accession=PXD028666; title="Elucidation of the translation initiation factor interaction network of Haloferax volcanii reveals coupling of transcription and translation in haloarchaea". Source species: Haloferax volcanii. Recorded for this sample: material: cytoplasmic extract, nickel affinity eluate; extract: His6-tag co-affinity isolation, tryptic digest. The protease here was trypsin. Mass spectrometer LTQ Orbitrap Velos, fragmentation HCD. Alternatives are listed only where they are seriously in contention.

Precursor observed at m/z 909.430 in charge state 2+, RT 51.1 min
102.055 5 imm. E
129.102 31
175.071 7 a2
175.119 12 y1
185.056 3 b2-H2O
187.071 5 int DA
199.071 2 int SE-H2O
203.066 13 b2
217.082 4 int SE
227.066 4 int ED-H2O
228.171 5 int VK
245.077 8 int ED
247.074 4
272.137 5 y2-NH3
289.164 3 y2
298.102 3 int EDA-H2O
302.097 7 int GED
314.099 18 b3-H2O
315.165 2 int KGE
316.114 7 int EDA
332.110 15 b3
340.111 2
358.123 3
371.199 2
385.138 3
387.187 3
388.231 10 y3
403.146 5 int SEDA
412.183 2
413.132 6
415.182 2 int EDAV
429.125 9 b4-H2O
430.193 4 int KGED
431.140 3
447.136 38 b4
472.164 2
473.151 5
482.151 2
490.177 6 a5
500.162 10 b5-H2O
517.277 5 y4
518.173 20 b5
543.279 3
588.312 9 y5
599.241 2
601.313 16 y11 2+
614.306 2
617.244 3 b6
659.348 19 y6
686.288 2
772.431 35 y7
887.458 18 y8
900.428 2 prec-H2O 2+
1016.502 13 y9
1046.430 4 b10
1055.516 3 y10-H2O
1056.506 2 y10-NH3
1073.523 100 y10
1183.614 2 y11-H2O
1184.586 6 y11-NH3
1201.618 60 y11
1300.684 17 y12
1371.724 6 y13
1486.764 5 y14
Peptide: DSEDAVKGEDIAAEVNR, 0.99
Calculated monoisotopic mass: 1816.8439 Da; Intensity explained: 88%; Backbone bonds with an ion: 15 of 16; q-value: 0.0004; Protein match: Rrf2 family transcriptional regulator (JK351_09405, A0A8T5CXZ1); Neutral mass: 1816.845 Da; Stretches of unproven order: D1-S2